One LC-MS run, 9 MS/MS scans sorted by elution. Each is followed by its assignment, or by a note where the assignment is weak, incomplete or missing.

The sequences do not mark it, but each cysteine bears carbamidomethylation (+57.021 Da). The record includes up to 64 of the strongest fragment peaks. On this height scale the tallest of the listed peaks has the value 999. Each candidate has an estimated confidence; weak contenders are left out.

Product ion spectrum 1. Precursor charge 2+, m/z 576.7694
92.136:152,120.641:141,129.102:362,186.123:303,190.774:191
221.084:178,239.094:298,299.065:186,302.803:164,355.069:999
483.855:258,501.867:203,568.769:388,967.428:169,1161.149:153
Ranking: {"GKTGSDLGM(ox)DR": "uncertain"}
Identified fragments:
967.43	y9
186.12	b2

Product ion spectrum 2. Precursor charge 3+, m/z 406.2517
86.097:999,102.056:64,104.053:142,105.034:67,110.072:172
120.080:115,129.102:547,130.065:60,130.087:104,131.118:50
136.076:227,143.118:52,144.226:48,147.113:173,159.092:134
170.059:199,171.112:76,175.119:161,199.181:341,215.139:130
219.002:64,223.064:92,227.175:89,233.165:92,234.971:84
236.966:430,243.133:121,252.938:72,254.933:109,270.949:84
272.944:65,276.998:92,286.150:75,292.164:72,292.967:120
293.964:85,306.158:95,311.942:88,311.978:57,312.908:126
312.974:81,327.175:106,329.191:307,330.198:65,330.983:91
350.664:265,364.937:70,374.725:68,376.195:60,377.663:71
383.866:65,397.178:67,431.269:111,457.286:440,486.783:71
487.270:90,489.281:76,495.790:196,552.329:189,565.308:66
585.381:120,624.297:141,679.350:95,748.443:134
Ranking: {"LLEIYKPGRK": "secure"}
Mass error: -0.6 ppm; Intensity explained: 44%; Bonds covered: 7 of 9; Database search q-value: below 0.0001; Protein match: Citrate synthase (BATR1942_02320, A0ABM5LU94)
Identified fragments:
147.11	y1
457.29	y4
585.38	y5
748.44	y6
374.73	y6++
431.27	y7++
495.79	y8++
552.33	y9++
227.18	b2
129.10	y1-H2O
130.09	y1-NH3
486.78	y8-H2O++
487.27	y8-NH3++
199.18	a2
86.10	imm(L/I)
102.06	imm(E)
136.08	imm(Y)

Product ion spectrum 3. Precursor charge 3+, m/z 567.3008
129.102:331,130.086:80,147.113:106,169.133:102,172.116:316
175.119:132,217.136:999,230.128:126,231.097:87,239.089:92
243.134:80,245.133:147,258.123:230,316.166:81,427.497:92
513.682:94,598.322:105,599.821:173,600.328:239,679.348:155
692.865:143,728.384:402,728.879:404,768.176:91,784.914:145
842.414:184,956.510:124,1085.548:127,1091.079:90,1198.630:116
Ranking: {"MIAWLEETKHGEKK": "secure"}
Mass error: +2.5 ppm; Intensity explained: 69%; Bonds covered: 8 of 13; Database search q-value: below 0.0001; Protein match: Leucine--tRNA ligase (leuS, A0ABM5M0D6)
Identified fragments:
147.11	y1
598.32	y5
956.51	y8
1085.55	y9
1198.63	y10
599.82	y10++
692.87	y11++
728.38	y12++
784.91	y13++
245.13	b2
316.17	b3
129.10	y1-H2O
130.09	y1-NH3
217.14	a2
230.13	int AW-CO
231.10	int ET
243.13	int LE
258.12	int AW
600.33	y10++ 13C

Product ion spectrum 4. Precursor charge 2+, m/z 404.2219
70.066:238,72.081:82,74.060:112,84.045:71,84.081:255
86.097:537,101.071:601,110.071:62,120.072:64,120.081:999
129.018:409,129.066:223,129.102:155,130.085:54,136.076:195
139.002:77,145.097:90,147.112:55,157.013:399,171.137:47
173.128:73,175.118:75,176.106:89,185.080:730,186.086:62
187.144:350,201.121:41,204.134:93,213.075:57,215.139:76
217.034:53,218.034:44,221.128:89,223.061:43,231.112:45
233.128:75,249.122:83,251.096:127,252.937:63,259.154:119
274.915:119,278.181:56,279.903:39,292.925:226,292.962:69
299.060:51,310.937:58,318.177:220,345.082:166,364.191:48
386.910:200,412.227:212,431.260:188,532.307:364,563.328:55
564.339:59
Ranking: {"GAFTLNGK": "secure"}
Mass error: +0.7 ppm; Intensity explained: 42%; Bonds covered: 6 of 7; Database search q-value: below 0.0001; Protein match: P-type calcium transport ATPase (BATR1942_05620, A0ABN3ZBE9)
Identified fragments:
147.11	y1
204.13	y2
318.18	y3
431.26	y4
532.31	y5
129.07	b2
129.10	y1-H2O
130.09	y1-NH3
101.07	a2
74.06	imm(T)
84.08	imm(K-NH3)
86.10	imm(L/I)
120.08	imm(F)

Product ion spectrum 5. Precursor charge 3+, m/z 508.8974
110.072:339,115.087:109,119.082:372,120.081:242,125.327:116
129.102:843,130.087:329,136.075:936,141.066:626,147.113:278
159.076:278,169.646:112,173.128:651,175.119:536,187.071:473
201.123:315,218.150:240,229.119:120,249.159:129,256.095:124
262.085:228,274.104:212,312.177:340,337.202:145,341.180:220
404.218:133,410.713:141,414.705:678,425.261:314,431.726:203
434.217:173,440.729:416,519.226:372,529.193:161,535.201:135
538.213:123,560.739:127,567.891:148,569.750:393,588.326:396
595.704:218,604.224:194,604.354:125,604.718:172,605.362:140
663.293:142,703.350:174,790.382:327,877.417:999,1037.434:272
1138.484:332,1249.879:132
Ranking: {"ADSITCSSDYLHR": "secure"}
Mass error: +1.9 ppm; Intensity explained: 53%; Bonds covered: 11 of 12; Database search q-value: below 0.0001; Protein match: Glycosyltransferase (BATR1942_15665, A0ABM5M1T8)
Identified fragments:
175.12	y1
312.18	y2
425.26	y3
588.33	y4
703.35	y5
790.38	y6
877.42	y7
1037.43	y8
519.23	y8++
1138.48	y9
569.75	y9++
187.07	b2
274.10	b3
560.74	y9-H2O++
256.10	b3-H2O
159.08	a2
173.13	int SI-CO
201.12	int SI
262.09	int TC
110.07	imm(H)
136.08	imm(Y)

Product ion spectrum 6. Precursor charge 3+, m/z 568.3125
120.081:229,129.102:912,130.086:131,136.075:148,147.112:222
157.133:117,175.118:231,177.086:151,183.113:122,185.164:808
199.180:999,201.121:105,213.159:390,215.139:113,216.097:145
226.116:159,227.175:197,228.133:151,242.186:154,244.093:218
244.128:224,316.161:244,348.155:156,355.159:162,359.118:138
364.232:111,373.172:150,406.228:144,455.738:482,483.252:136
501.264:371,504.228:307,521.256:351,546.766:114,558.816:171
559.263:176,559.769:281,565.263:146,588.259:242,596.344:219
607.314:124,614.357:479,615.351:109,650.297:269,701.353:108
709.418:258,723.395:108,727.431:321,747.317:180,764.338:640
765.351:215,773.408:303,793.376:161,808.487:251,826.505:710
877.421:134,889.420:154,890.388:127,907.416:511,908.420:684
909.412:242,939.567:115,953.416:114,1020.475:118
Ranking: {"LVLKDGTVINEDKTSA": "secure"}
Mass error: +0.5 ppm; Intensity explained: 34%; Bonds covered: 8 of 15; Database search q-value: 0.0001; Protein match: ATP-dependent Clp protease ATP-binding subunit ClpX (clpX, A0ABM5LZN5)
Identified fragments:
177.09	y2
406.23	y4
521.26	y5
650.30	y6
764.34	y7
877.42	y8
213.16	b2
727.43	b7
826.51	b8
504.23	y5-NH3
747.32	y7-NH3
559.26	y11-NH3++
709.42	b7-H2O
808.49	b8-H2O
185.16	a2
355.16	int EDK-H2O
359.12	int NED
373.17	int EDK

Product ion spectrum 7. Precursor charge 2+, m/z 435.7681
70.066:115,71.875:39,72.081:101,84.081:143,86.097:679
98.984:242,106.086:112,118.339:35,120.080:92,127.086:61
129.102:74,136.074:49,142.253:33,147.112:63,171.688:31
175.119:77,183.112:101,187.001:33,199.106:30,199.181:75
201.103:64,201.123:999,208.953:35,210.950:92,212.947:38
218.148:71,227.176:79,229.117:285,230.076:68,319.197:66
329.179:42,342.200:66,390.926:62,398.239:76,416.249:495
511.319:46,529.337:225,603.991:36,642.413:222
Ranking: {"DLLLPTAK": "secure"}
Mass error: -0.7 ppm; Intensity explained: 73%; Bonds covered: 6 of 7; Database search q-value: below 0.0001; Protein match: Bifunctional 3-deoxy-7-phosphoheptulonate synthase/chorismate mutase (BATR1942_12685, A0ABM5M0F0)
Identified fragments:
147.11	y1
218.15	y2
319.20	y3
416.25	y4
529.34	y5
642.41	y6
229.12	b2
342.20	b3
129.10	y1-H2O
398.24	y4-H2O
511.32	y5-H2O
201.12	a2
199.11	int PT
199.18	int LL-CO
227.18	int LL
70.07	imm(P)
84.08	imm(K-NH3)
86.10	imm(L/I)

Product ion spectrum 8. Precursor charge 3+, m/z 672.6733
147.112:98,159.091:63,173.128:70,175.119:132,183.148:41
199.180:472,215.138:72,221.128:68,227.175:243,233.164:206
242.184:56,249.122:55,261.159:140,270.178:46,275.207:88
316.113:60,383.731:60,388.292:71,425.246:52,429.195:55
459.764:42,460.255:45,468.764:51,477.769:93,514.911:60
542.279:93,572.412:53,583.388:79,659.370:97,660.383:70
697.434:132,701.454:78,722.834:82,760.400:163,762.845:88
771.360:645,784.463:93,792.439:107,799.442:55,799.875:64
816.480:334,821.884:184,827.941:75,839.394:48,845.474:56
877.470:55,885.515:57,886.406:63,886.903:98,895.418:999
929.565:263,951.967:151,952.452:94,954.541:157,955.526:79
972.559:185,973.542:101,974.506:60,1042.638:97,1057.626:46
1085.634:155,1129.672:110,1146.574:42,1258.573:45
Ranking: {"IIFTPFCTEDRQGYLR": "probable"}
Mass error: +2.3 ppm; Intensity explained: 47%; Bonds covered: 7 of 15; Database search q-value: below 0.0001; Protein match: Amidohydrolase (BATR1942_02220, A0ABN3Z6H7)
Identified fragments:
175.12	y1
792.44	y6
722.83	y11++
771.36	y12++
821.88	y13++
895.42	y14++
951.97	y15++
227.18	b2
762.85	y12-NH3++
886.41	y14-H2O++
886.90	y14-NH3++
199.18	a2
221.13	int FT-CO
233.16	int IF-CO
249.12	int FT
261.16	int IF
Probable co-eluting peptide: LRLTVNSTSLIDEALLKK (3+), giving y1 147.11, y2 275.21, y3 388.29, y5 572.41, b5 583.39, b6 697.43, y6 701.45, b7 784.46, y7 816.48, b8 885.52, y8 929.57, b10 1085.63

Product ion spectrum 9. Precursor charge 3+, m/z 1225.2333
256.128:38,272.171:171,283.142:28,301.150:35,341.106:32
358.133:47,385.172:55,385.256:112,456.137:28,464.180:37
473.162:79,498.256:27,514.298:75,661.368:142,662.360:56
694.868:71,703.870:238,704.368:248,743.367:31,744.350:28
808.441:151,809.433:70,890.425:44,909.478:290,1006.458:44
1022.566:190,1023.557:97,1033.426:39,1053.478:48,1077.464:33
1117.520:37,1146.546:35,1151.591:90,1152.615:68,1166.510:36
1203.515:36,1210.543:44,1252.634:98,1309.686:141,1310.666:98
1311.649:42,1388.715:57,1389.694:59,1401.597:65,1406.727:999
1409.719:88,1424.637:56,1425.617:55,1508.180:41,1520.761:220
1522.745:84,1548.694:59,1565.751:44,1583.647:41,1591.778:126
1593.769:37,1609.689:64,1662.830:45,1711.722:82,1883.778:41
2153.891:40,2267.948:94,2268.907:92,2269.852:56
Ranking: {"SVNQDDPTMYHLFYGDQAANPGTELTFFEIPR": "secure"}
Mass error: -1.4 ppm; Intensity explained: 73%; Bonds covered: 19 of 31; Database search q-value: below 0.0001; Protein match: Hydroquinone-specific extradiol dioxygenase (BATR1942_04115, A0ABN3Z886)
Identified fragments:
272.17	y2
385.26	y3
514.30	y4
661.37	y5
808.44	y6
909.48	y7
1022.57	y8
1151.59	y9
1252.63	y10
1309.69	y11
1406.73	y12
703.87	y12++
1520.76	y13
1662.83	y15
1565.75	y27++
301.15	b3
1401.60	b12
1548.69	b13
1711.72	b14
1883.78	b16
2153.89	b19
1077.46	b19++
2267.95	b20
1388.72	y12-H2O
1389.69	y12-NH3
694.87	y12-H2O++
283.14	b3-H2O
1033.43	b18-NH3++
1424.64	b26-H2O++
256.13	int PGT
358.13	int NQD
385.17	int PGTE
473.16	int NQDD
498.26	int PGTEL
704.37	y12++ 13C

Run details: Taxonomy: Bacillus atrophaeus ATCC 9372. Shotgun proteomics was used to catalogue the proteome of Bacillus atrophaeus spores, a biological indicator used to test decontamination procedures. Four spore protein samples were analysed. Sample details: strain: ATCC 9372; material: spores; extract: SDS-PAGE single band, trypsin digest. The peptides result from digestion with trypsin. Data acquired on Q Exactive HF.